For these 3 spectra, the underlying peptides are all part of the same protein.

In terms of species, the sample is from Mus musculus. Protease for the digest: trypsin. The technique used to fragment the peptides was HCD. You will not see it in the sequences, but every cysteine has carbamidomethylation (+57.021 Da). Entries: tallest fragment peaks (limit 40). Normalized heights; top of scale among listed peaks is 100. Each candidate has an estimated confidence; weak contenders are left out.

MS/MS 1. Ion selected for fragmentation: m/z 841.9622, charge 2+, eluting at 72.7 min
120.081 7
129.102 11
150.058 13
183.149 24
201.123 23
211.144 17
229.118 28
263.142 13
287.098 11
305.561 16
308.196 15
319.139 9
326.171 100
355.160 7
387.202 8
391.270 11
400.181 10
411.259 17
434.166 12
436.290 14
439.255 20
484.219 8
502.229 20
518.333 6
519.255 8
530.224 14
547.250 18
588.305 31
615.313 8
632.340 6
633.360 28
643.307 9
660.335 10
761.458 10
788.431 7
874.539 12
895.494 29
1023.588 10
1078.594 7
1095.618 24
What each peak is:
150.058  y1+
263.142  y2+
588.305  y5+
895.494  y8+
1023.588  y9+
229.118  b2+
400.181  b4+
547.250  b5+
660.335  b6+
788.431  b7+
1095.618  b10+
530.224  b5-NH3+
643.307  b6-NH3+
1078.594  b10-NH3+
201.123  a2+
519.255  a5+
632.340  a6+
183.149  internal PI-CO
211.144  internal PI
287.098  internal DGN
308.196  internal PPI
319.139  internal GNF
326.171  internal PLD
434.166  internal DGNF
436.290  internal LKPP
439.255  internal IPLD
518.333  internal PPIPL
633.360  internal PPIPLD
120.081  imm(F)
Putative peptide: LDGNFLKPPIPLDLM, probability 0.99

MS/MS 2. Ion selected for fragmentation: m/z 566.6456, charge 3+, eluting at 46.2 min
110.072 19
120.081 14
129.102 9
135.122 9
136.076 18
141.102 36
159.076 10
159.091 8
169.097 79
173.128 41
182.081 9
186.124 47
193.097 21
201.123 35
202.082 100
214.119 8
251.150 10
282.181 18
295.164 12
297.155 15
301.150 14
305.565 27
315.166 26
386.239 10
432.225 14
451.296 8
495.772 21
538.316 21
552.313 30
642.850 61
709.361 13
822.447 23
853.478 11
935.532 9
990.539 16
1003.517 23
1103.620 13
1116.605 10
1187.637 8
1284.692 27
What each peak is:
182.081  y1+
295.164  y2+
432.225  y3+
1003.517  y8+
1116.605  y9+
1187.637  y10+
1284.692  y11+
642.850  y11++
201.123  b2+
315.166  b3+
297.155  b3-H2O+
173.128  a2+
282.181  internal PAI
301.150  internal SNV
110.072  imm(H)
136.076  imm(Y)
Putative peptide: ISNVPAISNKLEHLY, probability 0.99

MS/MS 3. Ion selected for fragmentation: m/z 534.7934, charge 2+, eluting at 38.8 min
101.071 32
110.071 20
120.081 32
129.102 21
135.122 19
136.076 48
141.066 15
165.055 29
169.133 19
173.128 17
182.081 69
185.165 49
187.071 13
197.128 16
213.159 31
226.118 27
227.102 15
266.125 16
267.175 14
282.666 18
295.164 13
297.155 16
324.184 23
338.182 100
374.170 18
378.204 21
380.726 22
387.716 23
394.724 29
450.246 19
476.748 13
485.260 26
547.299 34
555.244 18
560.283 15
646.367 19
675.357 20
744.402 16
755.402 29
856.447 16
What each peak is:
182.081  y1+
295.164  y2+
560.283  y4+
744.402  y6+
485.260  y8++
197.128  b2+
646.367  b6+
387.716  b7++
476.748  y8-NH3++
169.133  a2+
297.155  internal PQA
450.246  internal QAIH
547.299  internal PQAIH
675.357  internal PQAIHQ
101.071  imm(Q)
110.071  imm(H)
136.076  imm(Y)
Putative peptide: VPQAIHQLY, probability 0.99

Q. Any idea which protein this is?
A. Prolargin (Prelp, Q9JK53).

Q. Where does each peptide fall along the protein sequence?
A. VPQAIHQLY (236-244), ISNVPAISNKLEHLY (299-313), LDGNFLKPPIPLDLM (353-367).

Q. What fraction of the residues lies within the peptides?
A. That is 39 of 378 residues, so 10%.